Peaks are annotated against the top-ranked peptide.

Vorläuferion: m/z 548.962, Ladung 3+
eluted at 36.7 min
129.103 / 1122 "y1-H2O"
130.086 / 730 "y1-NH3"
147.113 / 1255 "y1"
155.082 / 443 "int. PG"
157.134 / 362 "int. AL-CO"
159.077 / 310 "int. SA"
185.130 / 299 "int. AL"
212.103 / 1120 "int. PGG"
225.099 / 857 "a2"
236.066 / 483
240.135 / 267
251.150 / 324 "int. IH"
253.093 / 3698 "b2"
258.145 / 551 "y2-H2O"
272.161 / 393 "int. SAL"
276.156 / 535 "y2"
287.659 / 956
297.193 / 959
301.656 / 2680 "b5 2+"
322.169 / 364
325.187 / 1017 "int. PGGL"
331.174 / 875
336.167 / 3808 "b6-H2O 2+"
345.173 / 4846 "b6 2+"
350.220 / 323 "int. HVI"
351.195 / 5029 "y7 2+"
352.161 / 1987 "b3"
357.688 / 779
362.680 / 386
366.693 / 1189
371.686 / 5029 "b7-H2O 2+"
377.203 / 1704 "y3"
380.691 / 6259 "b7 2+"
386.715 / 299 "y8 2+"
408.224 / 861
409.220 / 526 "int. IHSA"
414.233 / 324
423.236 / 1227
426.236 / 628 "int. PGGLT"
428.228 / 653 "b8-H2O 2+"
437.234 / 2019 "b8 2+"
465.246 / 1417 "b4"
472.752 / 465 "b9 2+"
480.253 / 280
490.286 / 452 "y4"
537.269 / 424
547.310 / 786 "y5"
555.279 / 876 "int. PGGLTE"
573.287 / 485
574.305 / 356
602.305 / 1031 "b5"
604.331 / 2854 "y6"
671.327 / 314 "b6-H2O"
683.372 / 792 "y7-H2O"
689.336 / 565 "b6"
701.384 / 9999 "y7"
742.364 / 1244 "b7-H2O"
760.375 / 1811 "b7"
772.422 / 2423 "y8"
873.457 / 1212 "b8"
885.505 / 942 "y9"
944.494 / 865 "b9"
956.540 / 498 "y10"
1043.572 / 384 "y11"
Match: DHVIHSALAPGGLTEK, secure
Formula: C72H117N21O23 | Calculated mass: 1643.8631 Da | Bonds covered: 14 of 15 | Neutral mass: 1643.864 Da | Order not fixed by the main ion series: D1-H2

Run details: The sample was taken from Paracoccus denitrificans PD1222. Experimental condition: strain: PD1222; material: cells; time: mid-exponential phase; extract: SDS lysate, tryptic peptides (SP3). For digestion, trypsin was used. The measurements were made on Q Exactive.